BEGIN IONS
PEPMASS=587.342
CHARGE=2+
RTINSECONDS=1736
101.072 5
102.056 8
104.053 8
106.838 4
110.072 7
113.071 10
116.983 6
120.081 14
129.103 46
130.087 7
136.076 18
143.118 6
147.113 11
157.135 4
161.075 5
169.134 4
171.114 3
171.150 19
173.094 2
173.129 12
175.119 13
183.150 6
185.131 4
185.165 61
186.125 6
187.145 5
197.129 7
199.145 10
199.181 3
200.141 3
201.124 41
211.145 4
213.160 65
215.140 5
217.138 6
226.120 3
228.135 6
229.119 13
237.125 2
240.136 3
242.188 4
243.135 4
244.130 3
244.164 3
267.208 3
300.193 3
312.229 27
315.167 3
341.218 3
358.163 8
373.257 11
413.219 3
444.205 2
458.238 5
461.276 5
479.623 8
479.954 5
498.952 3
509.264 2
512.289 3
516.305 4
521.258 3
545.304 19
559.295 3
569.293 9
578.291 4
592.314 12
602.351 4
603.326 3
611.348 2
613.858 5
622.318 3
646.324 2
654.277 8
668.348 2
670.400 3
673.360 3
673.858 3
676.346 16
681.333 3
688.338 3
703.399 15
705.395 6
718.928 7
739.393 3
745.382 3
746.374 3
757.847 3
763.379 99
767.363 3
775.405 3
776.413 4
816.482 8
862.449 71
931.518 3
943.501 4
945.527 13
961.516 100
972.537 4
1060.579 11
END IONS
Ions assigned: y1 = 175.119 | y3 = 373.257 | y5 = 545.304 | y6 = 676.346 | y7 = 763.379 | y8 = 862.449 | y9 = 961.516 | y10 = 1060.579 | b2 = 213.160 | b3 = 312.229 | y9-H2O = 943.501 | a2 = 185.165 | VV-CO internal = 171.150 | VV internal = 199.145 | imm(M) = 104.053
Peptide: IVVVSMGDVVR [very high, 99%]
Backbone bonds with an ion: 8 of 10; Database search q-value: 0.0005; Precursor neutral mass: 1172.669 Da

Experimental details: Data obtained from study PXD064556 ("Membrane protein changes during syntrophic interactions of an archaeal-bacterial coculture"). The study covers Nitratidesulfovibrio vulgaris str. Hildenborough and Methanococcus maripaludis S2. Sample conditions: treatment: monoculture; material: whole cells; medium: CCMA medium, anaerobic, 37 °C; time: stationary phase. Digestion was done with trypsin. Spectra were acquired by HCD fragmentation; the instrument was Orbitrap Exploris 480.